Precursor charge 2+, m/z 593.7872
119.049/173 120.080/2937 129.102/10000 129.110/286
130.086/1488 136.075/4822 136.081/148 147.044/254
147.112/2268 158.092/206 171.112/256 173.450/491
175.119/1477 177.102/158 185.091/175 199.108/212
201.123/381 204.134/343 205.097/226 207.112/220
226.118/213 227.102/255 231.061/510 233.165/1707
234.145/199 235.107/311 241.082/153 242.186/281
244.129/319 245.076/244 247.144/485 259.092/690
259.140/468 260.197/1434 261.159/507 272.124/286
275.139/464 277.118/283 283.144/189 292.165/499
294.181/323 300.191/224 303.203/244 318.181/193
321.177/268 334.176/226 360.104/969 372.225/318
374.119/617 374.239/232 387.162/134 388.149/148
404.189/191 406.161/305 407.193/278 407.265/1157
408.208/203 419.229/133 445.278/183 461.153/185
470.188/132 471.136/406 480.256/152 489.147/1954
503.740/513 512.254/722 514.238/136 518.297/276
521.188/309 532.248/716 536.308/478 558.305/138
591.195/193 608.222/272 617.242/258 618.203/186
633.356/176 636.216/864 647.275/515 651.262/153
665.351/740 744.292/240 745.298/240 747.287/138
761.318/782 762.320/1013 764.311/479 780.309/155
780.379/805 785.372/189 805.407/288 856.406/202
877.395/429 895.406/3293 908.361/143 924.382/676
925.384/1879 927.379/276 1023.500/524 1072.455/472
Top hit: YKDDEEFLK, 0.99
Modifications: none
Elemental formula: C54H79N11O19
Mass error: +3.8 ppm
Share of listed intensity explained: 60%
Backbone bonds with an ion: 8 of 8
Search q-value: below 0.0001
From protein: Tryptophan synthase beta chain (trpB, Q8RGH8)
Position in protein: 36-44
Taxon: Fusobacterium nucleatum
Precursor neutral mass: 1185.560 Da
Interpreted peaks: 147.11 (y1); 260.20 (y2); 407.27 (y3); 536.31 (y4); 665.35 (y5); 780.38 (y6); 895.41 (y7); 1023.50 (y8); 512.25 (y8(2+)); 292.17 (b2); 407.19 (b3); 651.26 (b5); 780.31 (b6); 927.38 (b7); 129.10 (y1-H2O); 130.09 (y1-NH3); 242.19 (y2-H2O); 518.30 (y4-H2O); 877.40 (y7-H2O); 503.74 (y8-NH3(2+)); 275.14 (b2-NH3); 360.10 (int DDE); 374.12 (int DEE); 388.15 (int EEF-H2O); 406.16 (int EEF); 489.15 (int DDEE); 521.19 (int DEEF); 120.08 (Imm-F); 136.08 (Imm-Y)
Likely also present: LFYNDQNDR [z=2] - 175.12 (y1); 261.16 (b2); 404.19 (y3); 532.25 (y4); 647.28 (y5); 761.32 (y6); 924.38 (y7)

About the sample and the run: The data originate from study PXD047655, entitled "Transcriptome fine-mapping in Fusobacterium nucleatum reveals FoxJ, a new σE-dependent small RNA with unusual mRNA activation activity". Source organism: Fusobacterium nucleatum subsp. nucleatum ATCC 23726. Gel band excision with in-gel trypsin digestion, or reduction/alkylation, acetone precipitation, Lys-C/trypsin digestion of total protein; nanoLC-MS/MS on Orbitrap Fusion ETD with EASY-nLC 1000; MaxQuant label-free quantification. Recorded for this sample: strain: ATCC 23726; material: cells; genome: NZ_CP028109.1. Peptides were generated by digestion with trypsin. The instrument in this experiment was Orbitrap Fusion; ions were fragmented by HCD.